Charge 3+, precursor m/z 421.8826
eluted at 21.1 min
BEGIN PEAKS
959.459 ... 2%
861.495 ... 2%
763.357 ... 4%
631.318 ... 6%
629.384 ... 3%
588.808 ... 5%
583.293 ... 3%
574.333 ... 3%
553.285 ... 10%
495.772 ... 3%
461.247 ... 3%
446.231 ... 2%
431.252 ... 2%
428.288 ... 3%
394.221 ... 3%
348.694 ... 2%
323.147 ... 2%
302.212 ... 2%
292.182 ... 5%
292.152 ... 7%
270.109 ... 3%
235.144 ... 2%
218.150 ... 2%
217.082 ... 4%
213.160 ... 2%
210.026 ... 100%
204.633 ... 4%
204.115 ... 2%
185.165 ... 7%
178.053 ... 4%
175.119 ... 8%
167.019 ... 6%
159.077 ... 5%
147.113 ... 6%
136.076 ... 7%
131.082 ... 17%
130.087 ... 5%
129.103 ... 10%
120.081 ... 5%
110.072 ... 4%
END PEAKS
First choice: SADENYRPLAK (confidence 99%)
Modifications: none; Theoretical neutral mass: 1262.6255 Da; Explained intensity: 28%; Backbone bonds with an ion: 7 of 10; Taxon: Homo sapiens; Measured neutral mass: 1262.626 Da; Termini: one end was not made by the enzyme
Explained peaks:
y1-H2O	129.103
y1-NH3	130.087
a2	131.082
Y immonium	136.076
y1	147.113
b2	159.077
y2	218.150
y4	428.288
y7^2	431.252
y8^2	495.772
y9^2	553.285
y10^2	588.808
y7	861.495

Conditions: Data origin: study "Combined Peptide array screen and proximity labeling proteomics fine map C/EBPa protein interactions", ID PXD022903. Sample: Homo sapiens. Sample details: strain: NB4; material: cells; extract: neutravidin pulldown of biotinylated proteins; method: BioID, label-free DDA, Q Exactive HF-X. Cleaved with trypsin. Precursors were fragmented using HCD.